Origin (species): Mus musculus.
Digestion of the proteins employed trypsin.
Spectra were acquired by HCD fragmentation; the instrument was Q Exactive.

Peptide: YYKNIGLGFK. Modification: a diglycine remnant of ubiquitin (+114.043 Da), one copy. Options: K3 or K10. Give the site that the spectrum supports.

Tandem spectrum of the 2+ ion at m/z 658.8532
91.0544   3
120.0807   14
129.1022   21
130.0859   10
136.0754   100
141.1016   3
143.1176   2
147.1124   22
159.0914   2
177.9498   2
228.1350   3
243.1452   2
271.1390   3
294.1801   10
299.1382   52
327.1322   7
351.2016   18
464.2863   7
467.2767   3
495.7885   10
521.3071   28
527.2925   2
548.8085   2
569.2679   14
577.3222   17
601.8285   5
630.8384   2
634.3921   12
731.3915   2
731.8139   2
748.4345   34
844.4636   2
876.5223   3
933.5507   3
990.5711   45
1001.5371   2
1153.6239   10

The residue carrying it is K3: YYK(gg)NIGLGFK. There is a fit between y1 at 147.1124, y3 at 351.2016 and y5 at 521.3071 and K3, and none between y1 at 147.1124, y3 at 351.2016 and y5 at 521.3071 and K10.

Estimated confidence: near certain
Peaks accounted for:
| m/z | ion |
|---|---|
| 147.1124 | y1 |
| 294.1801 | y2 |
| 351.2016 | y3 |
| 464.2863 | y4 |
| 521.3071 | y5 |
| 634.3921 | y6 |
| 748.4345 | y7 |
| 990.5711 | y8 |
| 495.7885 | y8^2 |
| 1153.6239 | y9 |
| 577.3222 | y9^2 |
| 327.1322 | b2 |
| 569.2679 | b3 |
| 129.1022 | y1-H2O |
| 130.0859 | y1-NH3 |
| 299.1382 | a2 |
| 228.1350 | int NI |
| 527.2925 | int K(gg)NIG |
| 120.0807 | imm F |
| 136.0754 | imm Y |